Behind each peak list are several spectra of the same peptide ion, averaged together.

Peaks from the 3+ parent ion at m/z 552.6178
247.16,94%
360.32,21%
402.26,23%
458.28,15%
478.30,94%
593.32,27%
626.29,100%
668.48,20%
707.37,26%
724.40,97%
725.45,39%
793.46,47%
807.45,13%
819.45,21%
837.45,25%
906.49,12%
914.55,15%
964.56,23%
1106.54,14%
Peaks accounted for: 247.16 b2+, 360.32 b3+, 478.30 y4+, 707.37 y6-NH3+, 724.40 y6+, 725.45 y6+ isotope, 807.45 y7-H2O+, 914.55 b9-H2O+, 1106.54 y10-H2O+
Candidate: FVITANGQTVFSESR (0.90)
Modified residues: none | Formula: C73H114N20O24 | Calculated monoisotopic mass: 1654.8315 Da | Explained intensity: 57% | From protein: Phosphoribosylformylglycinamidine synthase (purL, P15254) | Location: 964-978

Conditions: The sample was sourced from Escherichia coli. Fragmentation type: HCD. Expect fragment mass errors of up to 0.5 m/z.